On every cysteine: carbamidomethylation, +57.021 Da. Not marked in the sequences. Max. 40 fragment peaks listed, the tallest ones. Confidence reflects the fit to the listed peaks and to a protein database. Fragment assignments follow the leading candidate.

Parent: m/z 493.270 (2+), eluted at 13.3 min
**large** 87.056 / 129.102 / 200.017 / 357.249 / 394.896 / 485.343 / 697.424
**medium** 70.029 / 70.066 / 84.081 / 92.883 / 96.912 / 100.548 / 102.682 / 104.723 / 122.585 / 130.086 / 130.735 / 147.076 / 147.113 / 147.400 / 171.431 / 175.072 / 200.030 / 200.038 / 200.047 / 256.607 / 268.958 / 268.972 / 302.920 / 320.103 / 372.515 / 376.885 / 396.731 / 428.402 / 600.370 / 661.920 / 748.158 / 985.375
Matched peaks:
147.113,y1
357.249,y3
485.343,y4
600.370,y5
697.424,y6
175.072,b2
129.102,y1-H2O
130.086,y1-NH3
147.076,a2
70.066,imm. P
84.081,imm. K-NH3
87.056,imm. N
Rank 1: SSNPDKPIK
Confidence: almost certain
PTMs: none | Formula: C42H72N12O15 | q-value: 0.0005

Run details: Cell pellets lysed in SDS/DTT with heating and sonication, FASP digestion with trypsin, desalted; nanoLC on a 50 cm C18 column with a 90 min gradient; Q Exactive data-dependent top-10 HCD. Recorded for this sample: organism: Treponema phagedenis; material: cell pellet. The peptides come from proteins digested with trypsin. MS/MS acquired on Q Exactive.